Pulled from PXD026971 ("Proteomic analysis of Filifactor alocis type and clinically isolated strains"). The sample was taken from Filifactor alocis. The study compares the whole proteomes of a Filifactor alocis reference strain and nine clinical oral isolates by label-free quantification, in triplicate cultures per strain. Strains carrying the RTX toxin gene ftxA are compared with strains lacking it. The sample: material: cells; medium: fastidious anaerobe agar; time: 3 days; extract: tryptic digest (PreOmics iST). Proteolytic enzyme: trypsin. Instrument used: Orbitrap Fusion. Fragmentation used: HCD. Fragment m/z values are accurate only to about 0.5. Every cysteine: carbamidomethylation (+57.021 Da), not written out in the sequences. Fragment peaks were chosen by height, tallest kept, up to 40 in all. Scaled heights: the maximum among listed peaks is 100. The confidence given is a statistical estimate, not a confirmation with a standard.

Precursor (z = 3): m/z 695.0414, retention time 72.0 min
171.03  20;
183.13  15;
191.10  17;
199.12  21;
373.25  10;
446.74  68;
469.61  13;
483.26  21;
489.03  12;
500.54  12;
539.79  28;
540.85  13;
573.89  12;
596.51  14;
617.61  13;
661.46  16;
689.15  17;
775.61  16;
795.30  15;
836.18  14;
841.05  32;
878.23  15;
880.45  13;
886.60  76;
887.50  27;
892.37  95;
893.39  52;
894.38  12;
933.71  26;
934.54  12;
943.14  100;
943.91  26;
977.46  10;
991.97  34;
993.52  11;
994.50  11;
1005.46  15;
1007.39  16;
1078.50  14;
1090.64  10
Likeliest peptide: TPLTERPGLLLPEENFEK
ID confidence: fairly confident
Modified residues: none | Calculated monoisotopic mass: 2082.0997 Da | Mass error: +1.3 ppm | Explained intensity: 64% | Bond coverage: 8 of 17 | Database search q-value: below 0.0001 | Taxon: Filifactor alocis | Measured neutral mass: 2082.102 Da | Order not fixed by the main ion series: E5-L9, E13-K18
Annotated peaks: {"795.30": "y6", "892.37": "y7", "446.74": "y7^2", "1005.46": "y8", "836.18": "y14^2", "886.60": "y15^2", "943.14": "y16^2", "991.97": "y17^2", "661.46": "y17^3", "199.12": "b2", "483.26": "b9^2", "1078.50": "b10", "539.79": "b10^2", "596.51": "b11^2", "171.03": "a2", "689.15": "precursor-18^3", "893.39": "y7+i"}